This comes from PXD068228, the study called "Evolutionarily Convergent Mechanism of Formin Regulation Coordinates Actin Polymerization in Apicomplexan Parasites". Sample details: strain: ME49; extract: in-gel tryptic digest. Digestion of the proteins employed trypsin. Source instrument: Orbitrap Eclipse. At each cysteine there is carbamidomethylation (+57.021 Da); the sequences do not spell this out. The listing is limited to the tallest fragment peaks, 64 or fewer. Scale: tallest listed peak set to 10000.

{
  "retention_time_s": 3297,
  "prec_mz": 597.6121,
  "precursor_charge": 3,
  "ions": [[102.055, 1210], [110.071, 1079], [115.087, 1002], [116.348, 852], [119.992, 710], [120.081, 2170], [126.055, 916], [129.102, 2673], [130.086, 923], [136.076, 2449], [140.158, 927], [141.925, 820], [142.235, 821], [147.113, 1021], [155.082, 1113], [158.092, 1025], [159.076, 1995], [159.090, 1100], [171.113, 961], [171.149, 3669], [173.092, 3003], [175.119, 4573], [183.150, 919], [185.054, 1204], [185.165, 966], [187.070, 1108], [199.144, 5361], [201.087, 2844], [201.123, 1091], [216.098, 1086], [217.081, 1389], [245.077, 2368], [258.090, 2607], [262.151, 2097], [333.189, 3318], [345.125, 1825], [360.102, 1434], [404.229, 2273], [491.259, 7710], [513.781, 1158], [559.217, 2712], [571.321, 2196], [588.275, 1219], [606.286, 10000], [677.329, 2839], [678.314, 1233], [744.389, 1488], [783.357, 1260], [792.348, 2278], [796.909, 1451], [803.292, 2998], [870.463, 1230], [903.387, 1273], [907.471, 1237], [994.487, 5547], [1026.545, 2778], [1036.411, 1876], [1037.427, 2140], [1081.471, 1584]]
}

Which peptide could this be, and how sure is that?
1. VVLPCSVDEDADSAASR, very strong, 99%

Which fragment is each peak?
imm. E 102.055, y1-NH3+ 158.092, internal-SA 159.076, a2+ 171.149, y1+ 175.119, internal-DA 187.070, b2+ 199.144, internal-DE-CO 217.081, internal-DE 245.077, internal-PC 258.090, y2+ 262.151, y3+ 333.189, internal-PCS 345.125, internal-DED 360.102, y4+ 404.229, y5+ 491.259, internal-PCSVD 559.217, y6-H2O+ 588.275, y6+ 606.286, y7+ 677.329, y8+ 792.348, y9-H2O+ 903.387, y10+ 1036.411

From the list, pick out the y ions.
y1, y2, y3, y4, y5, y6, y7, y8 and y10.

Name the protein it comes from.
Cyclin-dependent kinase 2 homolog (TGME49_249260, S8EVL9), residues 655 to 671.

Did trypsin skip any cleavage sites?
No.